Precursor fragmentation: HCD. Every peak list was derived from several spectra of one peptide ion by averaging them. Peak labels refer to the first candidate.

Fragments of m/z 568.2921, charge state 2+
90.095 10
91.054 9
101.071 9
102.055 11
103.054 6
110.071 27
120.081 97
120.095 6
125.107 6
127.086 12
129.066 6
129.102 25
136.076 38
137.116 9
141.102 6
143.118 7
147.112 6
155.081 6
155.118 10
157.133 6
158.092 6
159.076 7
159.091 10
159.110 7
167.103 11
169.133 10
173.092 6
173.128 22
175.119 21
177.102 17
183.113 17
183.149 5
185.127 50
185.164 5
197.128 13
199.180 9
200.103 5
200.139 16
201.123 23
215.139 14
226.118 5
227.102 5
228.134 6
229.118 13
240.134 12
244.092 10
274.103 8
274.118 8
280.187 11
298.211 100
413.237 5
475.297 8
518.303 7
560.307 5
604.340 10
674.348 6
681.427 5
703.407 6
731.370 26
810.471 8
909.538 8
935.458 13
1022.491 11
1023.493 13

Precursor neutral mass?
1134.570 Da = 2 × (m/z − 1.00728).

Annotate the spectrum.
y1 at 185.13 | y2 at 298.21 | y3 at 413.24 | y4 at 560.31 | y5 at 674.35 | y6 at 731.37 | y8 at 935.46 | y9 at 1022.49 | b2 at 201.12 | b2-H2O at 183.11 | b3-H2O at 240.13 | a2 at 173.13 | internal DL at 229.12 | immonium F at 120.08 | y9 13C at 1023.49

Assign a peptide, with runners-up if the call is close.
LSGFGNFDLR(+10)
Confidence in the match: 99%